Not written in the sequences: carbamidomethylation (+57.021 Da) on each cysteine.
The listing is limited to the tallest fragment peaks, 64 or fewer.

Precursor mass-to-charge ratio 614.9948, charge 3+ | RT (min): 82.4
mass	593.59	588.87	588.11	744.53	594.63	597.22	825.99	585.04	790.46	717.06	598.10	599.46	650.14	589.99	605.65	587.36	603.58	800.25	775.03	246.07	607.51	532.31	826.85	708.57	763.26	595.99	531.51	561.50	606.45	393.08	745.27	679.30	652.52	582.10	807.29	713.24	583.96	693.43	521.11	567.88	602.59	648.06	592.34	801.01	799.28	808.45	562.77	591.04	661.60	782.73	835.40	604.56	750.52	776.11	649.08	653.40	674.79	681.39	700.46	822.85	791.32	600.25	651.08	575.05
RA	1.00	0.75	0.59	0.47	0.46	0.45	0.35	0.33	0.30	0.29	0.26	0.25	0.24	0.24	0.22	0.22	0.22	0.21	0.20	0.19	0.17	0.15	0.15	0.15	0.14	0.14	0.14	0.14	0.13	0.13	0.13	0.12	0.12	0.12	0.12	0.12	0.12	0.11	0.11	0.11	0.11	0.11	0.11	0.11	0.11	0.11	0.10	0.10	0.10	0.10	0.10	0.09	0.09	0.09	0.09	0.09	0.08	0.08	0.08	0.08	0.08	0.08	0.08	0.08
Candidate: AATPSPSGAIGGLLEQFAR
Confidence: 90%
Elemental formula: C81H131N23O26
Precursor error: -0.5 ppm
Share of listed intensity explained: 23%
Measured neutral mass: 1841.963 Da
Order not fixed by the main ion series: A1-T3, P4-S5, P6-G8, A9-L13, A18-R19
Ions assigned:
588.11 y11^2
597.22 b14^2
825.99 b18-18^2
650.14 y5
800.25 y16^2
246.07 y2
708.57 y14^2
763.26 y6
393.08 y3
521.11 y4
799.28 b17^2
651.08 y5+i

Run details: Enzyme: trypsin. Ions fragmented via CID. Fragment tolerance: 0.5 m/z.